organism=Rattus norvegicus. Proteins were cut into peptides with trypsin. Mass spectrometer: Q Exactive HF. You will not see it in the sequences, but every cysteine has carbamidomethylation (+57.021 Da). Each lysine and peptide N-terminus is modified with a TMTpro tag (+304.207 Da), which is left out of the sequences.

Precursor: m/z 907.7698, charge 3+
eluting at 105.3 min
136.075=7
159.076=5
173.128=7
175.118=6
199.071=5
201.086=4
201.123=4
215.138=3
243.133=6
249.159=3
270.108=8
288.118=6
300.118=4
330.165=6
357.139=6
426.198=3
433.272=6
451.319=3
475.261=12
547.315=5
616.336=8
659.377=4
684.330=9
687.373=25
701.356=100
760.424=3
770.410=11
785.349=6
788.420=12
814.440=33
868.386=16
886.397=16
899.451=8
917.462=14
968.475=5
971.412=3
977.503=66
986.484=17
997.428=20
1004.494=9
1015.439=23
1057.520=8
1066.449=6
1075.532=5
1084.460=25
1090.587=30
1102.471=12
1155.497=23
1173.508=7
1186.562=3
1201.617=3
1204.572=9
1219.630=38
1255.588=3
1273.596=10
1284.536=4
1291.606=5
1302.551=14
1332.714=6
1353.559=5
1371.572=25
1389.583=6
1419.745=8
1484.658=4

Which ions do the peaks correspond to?
175.12 = y1 +R; 475.26 = y4 +AQT; 701.36 = y6 +PE; 814.44 = y7 +I; 977.50 = y8 +Y; 1090.59 = y9 +I; 1219.63 = y10 +E; 1332.71 = y11 +I; 1419.75 = y12 +S; 1004.49 = y18²⁺; 433.27 = b1 +Q; 547.32 = b2 +N; 785.35 = b4 +S(+79.97)A; 886.40 = b5 +T; 1015.44 = b6 +E; 1102.47 = b7 +S; 1173.51 = b8 +A; 1302.55 = b9 +E; 1389.58 = b10 +S; 684.33 = y6-NH3; 1201.62 = y10-H2O; 616.34 = b3-H3PO4; 687.37 = b4-H3PO4; 788.42 = b5-H3PO4; 868.39 = b5-H2O; 917.46 = b6-H3PO4; 997.43 = b6-H2O; 1084.46 = b7-H2O; 1075.53 = b8-H3PO4; 1155.50 = b8-H2O; 1204.57 = b9-H3PO4; 1284.54 = b9-H2O; 1291.61 = b10-H3PO4; 1371.57 = b10-H2O; 1484.66 = b11-H2O; 159.08 = int. SA; 173.13 = int. SI-CO; 201.09 = int. AE; 201.12 = int. SI; 215.14 = int. IE-CO; 243.13 = int. IE; 270.11 = int. ESA-H2O; 288.12 = int. ESA; 330.17 = int. ESI; 426.20 = int. PEAQ; 136.08 = imm. Y

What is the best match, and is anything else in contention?
QNS(+79.97)ATESAESIEIYIPEAQTR (confidence 99%)

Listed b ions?
b1, b2, b4, b5, b6, b7, b8, b9 and b10.